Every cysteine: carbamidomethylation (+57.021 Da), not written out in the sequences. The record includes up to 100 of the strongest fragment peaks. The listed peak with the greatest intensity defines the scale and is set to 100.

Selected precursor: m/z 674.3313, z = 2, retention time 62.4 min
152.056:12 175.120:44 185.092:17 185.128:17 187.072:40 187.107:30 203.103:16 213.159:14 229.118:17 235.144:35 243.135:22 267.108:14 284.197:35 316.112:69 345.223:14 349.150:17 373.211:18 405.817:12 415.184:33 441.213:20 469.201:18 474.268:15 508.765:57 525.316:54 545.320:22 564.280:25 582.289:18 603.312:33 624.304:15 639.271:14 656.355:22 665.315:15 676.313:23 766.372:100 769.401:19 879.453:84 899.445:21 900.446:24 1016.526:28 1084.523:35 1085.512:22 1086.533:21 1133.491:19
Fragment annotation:
| m/z | ion |
|---|---|
| 175.120 | y1 +R |
| 345.223 | y3 +LG |
| 474.268 | y4 +E |
| 603.312 | y5 +E |
| 766.372 | y6 +Y |
| 879.453 | y7 +L |
| 1016.526 | y8 +H |
| 508.765 | y8²⁺ |
| 203.103 | b2 +TT |
| 469.201 | b4 +EH |
| 582.289 | b5 +L |
| 185.092 | b2-H2O |
| 564.280 | b5-H2O |
| 441.213 | a4 |
| 665.315 | precursor-H2O²⁺ |
| 243.135 | internal EL |
| 267.108 | internal EH |
Top hit: TTEHLYEELGR
Confidence in the match: firm, 99%
Modifications: none
Molecular formula: C58H90N16O21
Calculated mass: 1346.6466 Da
Precursor error: +1.0 ppm
Explained intensity: 45%
Species: Aquifex aeolicus
Order taken from the database: L9-G10

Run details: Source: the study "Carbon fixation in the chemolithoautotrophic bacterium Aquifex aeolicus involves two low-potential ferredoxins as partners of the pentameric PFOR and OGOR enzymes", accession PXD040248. Sample source (organism): Aquifex aeolicus. Sample details: strain: VF5; material: cells; medium: SME mineral medium with thiosulfate under H2/CO2; time: late exponential phase; extract: total protein extract (5% SDS), S-Trap digestion. Digestion enzyme: trypsin. Fragmentation was carried out by HCD, with Q Exactive as the instrument.